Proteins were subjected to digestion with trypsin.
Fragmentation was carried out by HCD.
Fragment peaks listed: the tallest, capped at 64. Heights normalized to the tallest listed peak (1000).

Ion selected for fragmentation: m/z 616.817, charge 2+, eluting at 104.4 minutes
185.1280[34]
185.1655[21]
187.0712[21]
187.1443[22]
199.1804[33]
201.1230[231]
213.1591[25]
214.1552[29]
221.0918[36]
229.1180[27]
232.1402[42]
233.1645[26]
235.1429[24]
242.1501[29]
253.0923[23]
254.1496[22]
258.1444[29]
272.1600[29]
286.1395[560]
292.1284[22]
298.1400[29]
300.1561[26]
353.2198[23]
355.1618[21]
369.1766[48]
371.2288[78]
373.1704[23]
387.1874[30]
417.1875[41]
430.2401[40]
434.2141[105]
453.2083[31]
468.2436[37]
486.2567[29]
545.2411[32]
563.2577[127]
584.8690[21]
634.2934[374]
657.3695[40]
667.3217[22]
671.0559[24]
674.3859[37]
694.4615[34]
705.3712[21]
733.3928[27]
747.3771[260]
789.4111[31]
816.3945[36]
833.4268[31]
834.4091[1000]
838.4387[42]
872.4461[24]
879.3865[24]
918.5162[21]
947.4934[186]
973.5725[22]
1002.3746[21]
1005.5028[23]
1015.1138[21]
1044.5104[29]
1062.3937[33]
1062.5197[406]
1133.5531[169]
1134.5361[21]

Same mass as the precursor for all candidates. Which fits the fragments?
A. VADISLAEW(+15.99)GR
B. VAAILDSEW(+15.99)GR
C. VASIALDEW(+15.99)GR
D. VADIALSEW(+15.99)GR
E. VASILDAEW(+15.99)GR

A, which is VADISLAEW(+15.99)GR.

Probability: 0.90
Matched peaks: 232.1402 y(2) | 434.2141 y(3) | 563.2577 y(4) | 634.2934 y(5) | 747.3771 y(6) | 834.4091 y(7) | 947.4934 y(8) | 1062.5197 y(9) | 1133.5531 y(10) | 286.1395 b(3) | 486.2567 b(5) | 417.1875 y(3)-NH3 | 545.2411 y(4)-H2O | 816.3945 y(7)-H2O | 1044.5104 y(9)-H2O | 468.2436 b(5)-H2O | 258.1444 a(3) | 185.1280 LA internal | 187.0712 AD internal | 201.1230 IS internal | 229.1180 DI internal | 254.1496 SLA-H2O internal | 272.1600 SLA internal | 300.1561 ADI internal | 387.1874 ADIS internal